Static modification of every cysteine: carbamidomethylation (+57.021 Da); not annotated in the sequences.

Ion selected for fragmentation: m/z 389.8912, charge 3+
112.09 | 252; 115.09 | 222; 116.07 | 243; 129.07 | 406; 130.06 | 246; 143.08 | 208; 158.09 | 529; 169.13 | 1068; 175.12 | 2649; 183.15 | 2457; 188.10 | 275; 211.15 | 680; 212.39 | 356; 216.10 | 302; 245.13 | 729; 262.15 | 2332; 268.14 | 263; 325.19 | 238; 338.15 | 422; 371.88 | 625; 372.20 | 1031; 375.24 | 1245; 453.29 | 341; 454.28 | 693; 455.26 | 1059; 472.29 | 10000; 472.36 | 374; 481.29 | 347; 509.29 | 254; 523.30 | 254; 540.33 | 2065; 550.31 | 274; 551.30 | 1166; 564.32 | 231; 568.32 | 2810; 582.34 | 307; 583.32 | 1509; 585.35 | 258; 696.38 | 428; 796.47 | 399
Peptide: NTRPVQPISR, 0.99
PTMs: none | Monoisotopic mass: 1166.6520 Da | Precursor error: -0.2 ppm | Matched intensity: 85% | Bond coverage: 7 of 9 | Protein: Scleritin (I1VRM5) | Position in protein: 131-140
Fragment ions:
  112.09 Imm-R-NH3
  158.09 y1-NH3
  175.12 y1
  183.15 internal-PI-CO
  188.10 a2
  211.15 internal-PI
  216.10 b2
  245.13 y2-NH3
  262.15 y2
  325.19 internal-PVQ
  372.20 b3
  375.24 y3
  454.28 y4-H2O
  455.26 y4-NH3
  472.29 y4
  481.29 internal-RPVQ
  540.33 a5
  550.31 b5-H2O
  551.30 b5-NH3
  568.32 b5
  582.34 y5-H2O
  583.32 y5-NH3
  696.38 b6
  796.47 y7

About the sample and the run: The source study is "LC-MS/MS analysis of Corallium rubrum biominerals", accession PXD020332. This one is from Corallium rubrum. The sample: material: sclerites; extract: insoluble organic matrix (acetic acid insoluble); setting: aquarium-cultured colonies, 18 °C seawater. The proteins had been digested by trypsin. Which instrument? Q Exactive HF.